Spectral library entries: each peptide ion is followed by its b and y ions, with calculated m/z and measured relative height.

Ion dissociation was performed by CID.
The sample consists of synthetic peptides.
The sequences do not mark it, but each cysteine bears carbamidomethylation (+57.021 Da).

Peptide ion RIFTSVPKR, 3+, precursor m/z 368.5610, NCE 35
* 704.409; 100 "b(6)"
* 605.341; 330 "b(5)"
* 586.367; 30 "y(5)"
* 518.309; 40 "b(4)"
* 499.335; 40 "y(4)"
* 474.287; 30 "y(8)²⁺"
* 417.745; 20 "y(7)²⁺"
* 417.261; 50 "b(3)"
* 401.235; 200 "b(7)²⁺"
* 400.267; 1000 "y(3)"
* 344.211; 20 "y(6)²⁺"
* 303.214; 80 "y(2)"
* 293.687; 100 "y(5)²⁺"
* 270.192; 20 "b(2)"
* 250.171; 40 "y(4)²⁺"
* 200.637; 340 "y(3)²⁺"
* 175.119; 80 "y(1)"

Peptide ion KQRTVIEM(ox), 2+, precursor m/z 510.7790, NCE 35
* 892.456; 469 "y(7)"
* 855.505; 594 "b(7)"
* 764.397; 219 "y(6)"
* 726.462; 844 "b(6)"
* 613.378; 188 "b(5)"
* 446.731; 94 "y(7)²⁺"
* 428.256; 1000 "b(7)²⁺"
* 413.262; 125 "b(3)"
* 408.180; 156 "y(3)"
* 363.735; 94 "b(6)²⁺"
* 295.096; 219 "y(2)"
* 166.053; 219 "y(1)"

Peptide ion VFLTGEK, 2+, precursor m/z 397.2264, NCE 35
* 694.377; 130 "y(6)"
* 547.309; 1000 "y(5)"
* 461.276; 20 "b(4)"
* 434.225; 120 "y(4)"
* 360.228; 50 "b(3)"
* 347.692; 10 "y(6)²⁺"
* 333.177; 30 "y(3)"
* 247.144; 330 "b(2)"

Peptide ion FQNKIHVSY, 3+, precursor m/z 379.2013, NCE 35
* 768.415; 10 "b(6)"
* 618.325; 10 "y(5)"
* 505.241; 20 "y(4)"
* 494.764; 190 "y(8)²⁺"
* 477.761; 1000 "b(8)²⁺"
* 434.245; 170 "b(7)²⁺"
* 430.735; 260 "y(7)²⁺"
* 390.177; 10 "b(3)"
* 384.711; 50 "b(6)²⁺"
* 373.713; 310 "y(6)²⁺"
* 368.182; 210 "y(3)"
* 309.666; 10 "y(5)²⁺"
* 276.134; 200 "b(2)"
* 269.113; 140 "y(2)"
* 259.640; 60 "b(4)²⁺"
* 182.081; 380 "y(1)"

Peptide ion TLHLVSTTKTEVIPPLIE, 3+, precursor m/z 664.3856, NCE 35
* 1423.816; 50 "b(13)"
* 922.548; 550 "b(17)²⁺"
* 866.006; 610 "b(16)²⁺"
* 853.478; 10 "b(8)"
* 809.464; 30 "b(15)²⁺"
* 760.938; 30 "b(14)²⁺"
* 712.411; 1000 "b(13)²⁺"
* 681.418; 30 "y(6)"
* 655.869; 60 "b(12)²⁺"
* 606.335; 40 "b(11)²⁺"
* 569.840; 150 "y(10)²⁺"
* 568.334; 450 "y(5)"
* 564.350; 10 "b(5)"
* 261.145; 30 "y(2)"

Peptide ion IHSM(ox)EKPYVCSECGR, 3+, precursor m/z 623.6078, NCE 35
* 1127.461; 50 "y(9)"
* 1101.540; 10 "b(9)"
* 1030.408; 10 "y(8)"
* 1002.471; 10 "b(8)"
* 878.366; 30 "y(14)²⁺"
* 867.345; 30 "y(7)"
* 847.852; 10 "b(14)²⁺"
* 819.341; 10 "b(13)²⁺"
* 809.837; 1000 "y(13)²⁺"
* 768.276; 90 "y(6)"
* 766.321; 140 "y(12)²⁺"
* 742.355; 20 "b(6)"
* 739.326; 20 "b(12)²⁺"
* 692.803; 20 "y(11)²⁺"
* 631.289; 10 "b(10)²⁺"
* 614.260; 250 "b(5)"
* 608.246; 120 "y(5)"
* 564.234; 100 "y(9)²⁺"
* 551.273; 60 "b(9)²⁺"
* 521.214; 20 "y(4)"
* 515.708; 10 "y(8)²⁺"
* 501.739; 30 "b(8)²⁺"
* 392.171; 30 "y(3)"
* 384.642; 20 "y(6)²⁺"
* 338.182; 20 "b(3)"
* 261.110; 20 "y(4)²⁺"
* 251.150; 150 "b(2)"